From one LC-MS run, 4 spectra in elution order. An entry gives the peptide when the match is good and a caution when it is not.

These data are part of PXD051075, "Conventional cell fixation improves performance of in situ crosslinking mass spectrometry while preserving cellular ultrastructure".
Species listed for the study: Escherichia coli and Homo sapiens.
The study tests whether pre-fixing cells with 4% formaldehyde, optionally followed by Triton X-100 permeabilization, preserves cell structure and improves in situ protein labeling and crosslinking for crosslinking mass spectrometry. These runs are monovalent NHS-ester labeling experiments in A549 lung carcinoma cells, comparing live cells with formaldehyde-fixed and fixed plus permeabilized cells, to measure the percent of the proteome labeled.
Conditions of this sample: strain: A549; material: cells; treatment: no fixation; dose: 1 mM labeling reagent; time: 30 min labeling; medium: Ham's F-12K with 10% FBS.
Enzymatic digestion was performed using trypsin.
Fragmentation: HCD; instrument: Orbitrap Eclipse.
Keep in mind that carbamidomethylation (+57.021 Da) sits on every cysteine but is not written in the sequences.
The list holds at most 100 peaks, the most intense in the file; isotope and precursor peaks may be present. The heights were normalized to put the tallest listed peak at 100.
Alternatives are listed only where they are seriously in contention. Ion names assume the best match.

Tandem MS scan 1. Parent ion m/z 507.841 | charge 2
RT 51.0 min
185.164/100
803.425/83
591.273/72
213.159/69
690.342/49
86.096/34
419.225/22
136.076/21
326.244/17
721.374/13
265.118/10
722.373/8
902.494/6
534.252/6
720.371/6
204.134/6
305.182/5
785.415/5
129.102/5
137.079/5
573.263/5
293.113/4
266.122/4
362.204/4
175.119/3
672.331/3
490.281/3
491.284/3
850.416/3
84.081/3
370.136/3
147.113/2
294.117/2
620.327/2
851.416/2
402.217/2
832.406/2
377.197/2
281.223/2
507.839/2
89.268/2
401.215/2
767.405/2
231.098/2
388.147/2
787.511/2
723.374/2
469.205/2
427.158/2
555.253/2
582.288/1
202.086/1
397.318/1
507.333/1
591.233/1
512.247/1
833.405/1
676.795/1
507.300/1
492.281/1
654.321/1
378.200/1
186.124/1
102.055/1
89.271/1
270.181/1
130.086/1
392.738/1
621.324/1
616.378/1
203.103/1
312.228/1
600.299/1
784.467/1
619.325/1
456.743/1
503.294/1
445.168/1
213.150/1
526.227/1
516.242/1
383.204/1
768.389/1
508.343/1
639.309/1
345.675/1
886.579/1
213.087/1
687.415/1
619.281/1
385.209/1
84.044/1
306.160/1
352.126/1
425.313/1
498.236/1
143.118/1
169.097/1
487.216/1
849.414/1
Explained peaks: none
Top hit: none found
Precursor neutral mass: 1013.667 Da

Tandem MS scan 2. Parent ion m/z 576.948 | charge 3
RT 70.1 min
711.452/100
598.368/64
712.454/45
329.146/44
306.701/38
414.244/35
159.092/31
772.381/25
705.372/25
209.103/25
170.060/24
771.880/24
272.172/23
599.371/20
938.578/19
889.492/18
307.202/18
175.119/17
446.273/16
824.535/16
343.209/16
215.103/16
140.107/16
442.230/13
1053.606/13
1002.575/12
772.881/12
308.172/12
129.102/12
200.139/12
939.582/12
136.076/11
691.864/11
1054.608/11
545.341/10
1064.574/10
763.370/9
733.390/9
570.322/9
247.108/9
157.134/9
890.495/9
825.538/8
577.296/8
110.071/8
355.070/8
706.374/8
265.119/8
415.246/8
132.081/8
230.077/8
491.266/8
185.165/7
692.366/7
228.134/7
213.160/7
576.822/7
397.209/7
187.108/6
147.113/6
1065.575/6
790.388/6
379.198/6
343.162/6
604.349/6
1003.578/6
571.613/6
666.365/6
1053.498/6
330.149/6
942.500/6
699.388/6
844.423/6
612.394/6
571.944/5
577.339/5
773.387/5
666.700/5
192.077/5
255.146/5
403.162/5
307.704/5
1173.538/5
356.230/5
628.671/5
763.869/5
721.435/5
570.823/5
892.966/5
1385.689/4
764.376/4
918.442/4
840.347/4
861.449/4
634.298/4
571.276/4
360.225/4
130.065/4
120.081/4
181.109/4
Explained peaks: 175.119 (y(1)), 446.273 (y(3)), 545.341 (y(4)), 705.372 (y(5)), 889.492 (y(6)), 1002.575 (y(7)), 570.322 (y(8) 2+), 691.864 (y(10) 2+), 771.880 (y(11) 2+), 840.347 (b(6)), 763.370 (y(11)-NH3 2+), 571.276 (p-NH3 3+), 110.071 (immonium H), 159.092 (immonium W), 570.823 (y(8) 2+ isotope), 571.613 (p-NH3 3+ isotope), 571.944 (p-NH3 3+ 2nd isotope), 692.366 (y(10) 2+ isotope), 706.374 (y(5) isotope), 763.869 (y(11)-NH3 2+ isotope), 764.376 (y(11)-NH3 2+ 2nd isotope), 772.381 (y(11) 2+ isotope), 772.881 (y(11) 2+ 2nd isotope), 773.387 (y(11) 2+ 3rd isotope), 890.495 (y(6) isotope), 1003.578 (y(7) isotope)
Top hit: WCNEHLK[Propionyl]CVSK[Propionyl]R, probability 0.90
Monoisotopic mass: 1727.8236 Da; Precursor neutral mass: 1727.822 Da; Order taken from the database: N3-E4, S10-K11

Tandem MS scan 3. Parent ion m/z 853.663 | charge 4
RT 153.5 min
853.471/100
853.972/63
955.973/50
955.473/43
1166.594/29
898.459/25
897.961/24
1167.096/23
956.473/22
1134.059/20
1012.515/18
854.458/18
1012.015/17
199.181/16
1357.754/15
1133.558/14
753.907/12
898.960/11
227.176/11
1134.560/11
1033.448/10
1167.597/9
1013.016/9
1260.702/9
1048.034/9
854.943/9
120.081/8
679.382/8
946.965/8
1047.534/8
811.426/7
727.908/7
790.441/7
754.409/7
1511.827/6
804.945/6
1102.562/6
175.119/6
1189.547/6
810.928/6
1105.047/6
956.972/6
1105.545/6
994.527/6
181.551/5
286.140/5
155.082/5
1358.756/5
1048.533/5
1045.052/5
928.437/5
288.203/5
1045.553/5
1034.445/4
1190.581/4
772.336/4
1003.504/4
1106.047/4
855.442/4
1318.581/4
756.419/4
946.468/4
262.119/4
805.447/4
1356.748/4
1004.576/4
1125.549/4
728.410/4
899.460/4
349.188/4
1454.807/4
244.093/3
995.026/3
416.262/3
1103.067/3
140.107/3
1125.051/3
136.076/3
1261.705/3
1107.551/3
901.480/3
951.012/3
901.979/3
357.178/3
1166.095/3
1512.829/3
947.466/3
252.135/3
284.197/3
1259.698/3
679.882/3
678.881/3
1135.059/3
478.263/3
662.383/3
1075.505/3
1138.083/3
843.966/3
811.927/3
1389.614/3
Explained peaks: 175.119 (y(1)), 753.907 (y(12) 2+), 810.928 (y(13) 2+), 897.961 (y(15) 2+), 955.473 (y(16) 2+), 1012.015 (y(17) 2+), 1047.534 (y(18) 2+), 1105.047 (y(19) 2+), 1133.558 (y(20) 2+), 227.176 (b(2)), 772.336 (b(7)), 1033.448 (b(9)), 1318.581 (b(12)), 1389.614 (b(13)), 946.468 (y(16)-H2O 2+), 946.965 (y(16)-NH3 2+), 1003.504 (y(17)-NH3 2+), 1125.051 (y(20)-NH3 2+), 199.181 (a(2)), 244.093 (int(GDA)), 262.119 (int(FN)), 286.140 (int(LGD)), 357.178 (int(LGDA)), 120.081 (immonium F), 754.409 (y(12) 2+ isotope), 811.426 (y(13) 2+ isotope), 811.927 (y(13) 2+ 2nd isotope), 898.459 (y(15) 2+ isotope), 898.960 (y(15) 2+ 2nd isotope), 899.460 (y(15) 2+ 3rd isotope), 947.466 (y(16)-NH3 2+ isotope), 955.973 (y(16) 2+ isotope), 956.473 (y(16) 2+ 2nd isotope), 956.972 (y(16) 2+ 3rd isotope), 1012.515 (y(17) 2+ isotope), 1013.016 (y(17) 2+ 2nd isotope), 1034.445 (b(9) isotope), 1048.034 (y(18) 2+ isotope), 1048.533 (y(18) 2+ 2nd isotope), 1105.545 (y(19) 2+ isotope), 1106.047 (y(19) 2+ 2nd isotope), 1125.549 (y(20)-NH3 2+ isotope), 1134.059 (y(20) 2+ isotope), 1134.560 (y(20) 2+ 2nd isotope), 1135.059 (y(20) 2+ 3rd isotope)
Top hit: LLEDGEDFNLGDALDSSNSMQTIQK[Propionyl]TTTRR, probability 0.75
Precursor neutral mass: 3410.623 Da

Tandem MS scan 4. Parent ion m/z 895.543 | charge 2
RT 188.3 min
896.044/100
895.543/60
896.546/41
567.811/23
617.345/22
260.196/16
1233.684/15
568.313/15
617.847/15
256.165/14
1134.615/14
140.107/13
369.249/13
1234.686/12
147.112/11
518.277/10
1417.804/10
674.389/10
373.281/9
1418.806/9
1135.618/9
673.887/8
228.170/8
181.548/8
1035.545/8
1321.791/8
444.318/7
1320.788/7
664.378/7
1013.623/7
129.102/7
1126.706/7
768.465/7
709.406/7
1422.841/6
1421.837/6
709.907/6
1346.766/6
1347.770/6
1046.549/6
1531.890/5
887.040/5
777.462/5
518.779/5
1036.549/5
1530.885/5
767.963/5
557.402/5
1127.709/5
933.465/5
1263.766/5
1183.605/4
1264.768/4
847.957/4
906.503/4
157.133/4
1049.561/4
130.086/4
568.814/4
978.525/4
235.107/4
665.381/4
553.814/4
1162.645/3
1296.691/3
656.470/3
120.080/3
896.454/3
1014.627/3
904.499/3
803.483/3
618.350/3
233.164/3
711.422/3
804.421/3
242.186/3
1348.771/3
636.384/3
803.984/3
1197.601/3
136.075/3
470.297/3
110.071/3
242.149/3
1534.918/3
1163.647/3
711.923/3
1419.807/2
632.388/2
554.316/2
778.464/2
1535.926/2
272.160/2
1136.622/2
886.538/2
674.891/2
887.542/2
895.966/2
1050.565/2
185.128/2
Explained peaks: 147.112 (y(1)), 260.196 (y(2)), 373.281 (y(3)), 444.318 (y(4)), 557.402 (y(5)), 656.470 (y(6)), 1013.623 (y(9)), 1126.706 (y(10)), 1263.766 (y(11)), 632.388 (y(11) 2+), 1320.788 (y(12)), 1421.837 (y(13)), 711.422 (y(13) 2+), 1534.918 (y(14)), 767.963 (y(14) 2+), 803.483 (y(15) 2+), 185.128 (b(1)), 256.165 (b(2)), 369.249 (b(3)), 470.297 (b(4)), 664.378 (b(6)), 777.462 (b(7)), 906.503 (b(8)), 1035.545 (b(9)), 518.277 (b(9) 2+), 1134.615 (b(10)), 567.811 (b(10) 2+), 1233.684 (b(11)), 617.345 (b(11) 2+), 1346.766 (b(12)), 673.887 (b(12) 2+), 1417.804 (b(13)), 709.406 (b(13) 2+), 1530.885 (b(14)), 129.102 (y(1)-H2O), 130.086 (y(1)-NH3), 242.186 (y(2)-H2O), 157.133 (a(1)), 228.170 (a(2)), 636.384 (a(6)), 886.538 (p-H2O 2+), 895.543 (p 2+), 272.160 (int(LTG)), 110.071 (immonium H), 518.779 (b(9) 2+ isotope), 568.313 (b(10) 2+ isotope), 568.814 (b(10) 2+ 2nd isotope), 617.847 (b(11) 2+ isotope), 618.350 (b(11) 2+ 2nd isotope), 665.381 (b(6) isotope), 674.389 (b(12) 2+ isotope), 674.891 (b(12) 2+ 2nd isotope), 709.907 (b(13) 2+ isotope), 711.923 (y(13) 2+ isotope), 768.465 (y(14) 2+ isotope), 778.464 (b(7) isotope), 803.984 (y(15) 2+ isotope), 896.044 (p 2+ isotope), 896.546 (p 2+ 2nd isotope), 1014.627 (y(9) isotope), 1036.549 (b(9) isotope), 1127.709 (y(10) isotope), 1135.618 (b(10) isotope), 1136.622 (b(10) 2nd isotope), 1234.686 (b(11) isotope), 1264.768 (y(11) isotope), 1321.791 (y(12) isotope), 1347.770 (b(12) isotope), 1348.771 (b(12) 2nd isotope), 1418.806 (b(13) isotope), 1419.807 (b(13) 2nd isotope), 1422.841 (y(13) isotope), 1531.890 (b(14) isotope), 1535.926 (y(14) isotope)
Top hit: [Propionyl]-KALTGHLEEVVLALLK, probability 0.80 / K[Propionyl]ALTGHLEEVVLALLK, probability 0.05
Precursor neutral mass: 1789.071 Da